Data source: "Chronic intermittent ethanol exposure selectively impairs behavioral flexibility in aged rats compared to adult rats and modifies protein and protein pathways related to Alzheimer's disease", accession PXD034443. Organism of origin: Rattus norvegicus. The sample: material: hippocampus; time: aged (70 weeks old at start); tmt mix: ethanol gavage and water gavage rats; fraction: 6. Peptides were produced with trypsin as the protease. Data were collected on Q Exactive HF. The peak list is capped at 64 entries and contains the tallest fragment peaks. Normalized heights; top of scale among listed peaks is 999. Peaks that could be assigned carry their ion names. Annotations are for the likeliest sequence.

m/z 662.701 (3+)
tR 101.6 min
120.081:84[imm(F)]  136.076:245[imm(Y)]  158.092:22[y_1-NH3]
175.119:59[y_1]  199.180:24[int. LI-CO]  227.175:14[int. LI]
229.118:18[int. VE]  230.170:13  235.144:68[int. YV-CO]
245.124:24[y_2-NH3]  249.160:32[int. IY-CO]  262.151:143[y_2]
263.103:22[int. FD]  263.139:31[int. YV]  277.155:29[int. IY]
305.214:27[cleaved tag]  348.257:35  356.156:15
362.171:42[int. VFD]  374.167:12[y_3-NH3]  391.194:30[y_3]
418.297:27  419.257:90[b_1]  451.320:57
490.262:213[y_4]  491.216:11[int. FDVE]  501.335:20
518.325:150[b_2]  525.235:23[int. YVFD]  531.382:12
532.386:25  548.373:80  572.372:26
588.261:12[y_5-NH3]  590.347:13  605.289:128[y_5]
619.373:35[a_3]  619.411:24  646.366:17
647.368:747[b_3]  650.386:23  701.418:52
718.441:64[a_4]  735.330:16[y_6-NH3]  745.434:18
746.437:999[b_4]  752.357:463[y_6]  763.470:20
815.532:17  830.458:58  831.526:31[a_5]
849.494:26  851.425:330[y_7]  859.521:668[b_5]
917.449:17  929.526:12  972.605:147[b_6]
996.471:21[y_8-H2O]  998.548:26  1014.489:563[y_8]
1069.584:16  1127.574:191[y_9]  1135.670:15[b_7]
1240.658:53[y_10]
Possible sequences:
1. [TMTpro]-NVEVLIYVFDVESR	99%
Modified residues: a TMTpro tag on the N-terminus; Monoisotopic mass: 1985.0794 Da; Matched intensity: 90%; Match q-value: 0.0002; Neutral mass: 1985.081 Da; Residues the ladder does not order: none